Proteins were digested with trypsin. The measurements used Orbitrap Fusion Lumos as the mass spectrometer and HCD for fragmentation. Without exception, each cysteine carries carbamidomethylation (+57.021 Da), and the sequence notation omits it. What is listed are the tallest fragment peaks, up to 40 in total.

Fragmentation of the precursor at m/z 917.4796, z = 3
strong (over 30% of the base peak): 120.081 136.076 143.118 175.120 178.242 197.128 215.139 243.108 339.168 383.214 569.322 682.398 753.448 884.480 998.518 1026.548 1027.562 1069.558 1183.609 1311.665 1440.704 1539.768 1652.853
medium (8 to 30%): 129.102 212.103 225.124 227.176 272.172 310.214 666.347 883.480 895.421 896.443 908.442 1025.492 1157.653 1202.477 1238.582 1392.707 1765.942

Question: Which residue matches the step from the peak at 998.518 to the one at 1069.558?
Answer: Measured gap 71.040 versus residue mass 71.037: a match to alanine (A).

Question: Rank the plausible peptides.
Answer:
1) EINQQGTTILLVEQNANMALSVAHR [99%]

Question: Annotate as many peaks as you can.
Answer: 175.120 y1+ | 215.139 a2+ | 225.124 b2-H2O+ | 227.176 internal-IL | 243.108 internal-NQ | 339.168 b3-H2O+ | 383.214 y3+ | 569.322 y5+ | 682.398 y6+ | 753.448 y7+ | 883.480 y16++ | 884.480 y8+ | 998.518 y9+ | 1069.558 y10+ | 1183.609 y11+ | 1311.665 y12+ | 1440.704 y13+ | 1539.768 y14+ | 1652.853 y15+ | 1765.942 y16+

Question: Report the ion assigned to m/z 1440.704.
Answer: For m/z 1440.704, the assignment is y13+: the last 13 residues (EQNANMALSVAHR), charge 1+.